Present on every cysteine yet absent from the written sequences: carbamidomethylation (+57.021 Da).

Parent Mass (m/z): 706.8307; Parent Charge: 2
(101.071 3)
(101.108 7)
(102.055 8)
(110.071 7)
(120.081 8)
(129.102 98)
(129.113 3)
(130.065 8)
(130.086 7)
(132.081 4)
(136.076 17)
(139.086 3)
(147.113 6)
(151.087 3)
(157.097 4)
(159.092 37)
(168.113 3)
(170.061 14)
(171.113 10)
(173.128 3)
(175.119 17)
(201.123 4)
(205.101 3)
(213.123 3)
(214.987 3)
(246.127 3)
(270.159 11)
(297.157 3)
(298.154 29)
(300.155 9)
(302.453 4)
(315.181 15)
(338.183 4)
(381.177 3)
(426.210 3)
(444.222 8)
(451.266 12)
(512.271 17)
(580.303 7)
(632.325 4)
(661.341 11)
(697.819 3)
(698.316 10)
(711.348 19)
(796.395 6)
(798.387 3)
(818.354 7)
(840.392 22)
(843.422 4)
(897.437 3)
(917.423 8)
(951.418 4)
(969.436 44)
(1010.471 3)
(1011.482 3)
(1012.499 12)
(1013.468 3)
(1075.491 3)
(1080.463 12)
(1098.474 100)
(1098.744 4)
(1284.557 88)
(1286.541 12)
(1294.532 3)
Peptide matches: {"KWQ[Deamidated]EEMELYR": 0.99}
Theoretical neutral mass: 1411.6442 Da; Bonds covered: 9 of 9; Protein match: Apolipoprotein A-I (APOA1, P02647); Position in protein: 131-140; Observed mass: 1411.647 Da; Residues the ladder does not order: none
Marked peaks: y1 at 175.119, y2 at 338.183, y3 at 451.266, y4 at 580.303, y5 at 711.348, y6 at 840.392, y7 at 969.436, y8 at 1098.474, y9 at 1284.557, b2 at 315.181, b3 at 444.222, y7-H2O at 951.418, y8-H2O at 1080.463, b2-NH3 at 298.154, b3-H2O at 426.210, a1 at 101.108, p-H2O++ at 697.819, p-NH3++ at 698.316, Imm-E at 102.055, Imm-R at 129.113, Imm-Y at 136.076, Imm-W at 159.092

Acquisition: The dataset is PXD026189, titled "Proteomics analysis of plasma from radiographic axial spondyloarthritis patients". The sample derives from Homo sapiens. Experimental condition: material: depleted plasma; treatment: adalimumab; clinical group: axial spondyloarthritis, non-responder. Digested with trypsin. Instrument used: Q Exactive HF.